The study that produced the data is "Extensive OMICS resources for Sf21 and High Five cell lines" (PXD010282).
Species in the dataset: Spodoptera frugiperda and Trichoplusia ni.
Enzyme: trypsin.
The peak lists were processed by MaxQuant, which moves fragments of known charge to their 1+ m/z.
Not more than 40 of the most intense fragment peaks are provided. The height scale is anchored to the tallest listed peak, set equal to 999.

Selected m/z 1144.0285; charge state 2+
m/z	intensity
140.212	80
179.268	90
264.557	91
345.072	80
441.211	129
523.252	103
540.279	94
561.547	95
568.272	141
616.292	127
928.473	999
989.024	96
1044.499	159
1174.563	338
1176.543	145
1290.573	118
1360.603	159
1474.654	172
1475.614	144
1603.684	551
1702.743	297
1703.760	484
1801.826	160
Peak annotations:
y4 616.292
y7 928.473
y11 1360.603
y12 1474.654
y13 1603.684
y14 1702.743
y15 1801.826
b6-NH3 568.272
y14 iso1 1703.760
Plausible peptides:
1) GNSNLVVENADMN(deam)NVVYMFR (prob. 85%)
2) another sequence or form (prob. 15%)
PTMs: deamidation on N13 | Monoisotopic mass: 2286.0409 Da | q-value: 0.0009 | Organism: Trichoplusia ni | Measured neutral mass: 2286.042 Da | Order not shown by the fragments: G1-L5, A10-N13, N14-V16, Y17-R20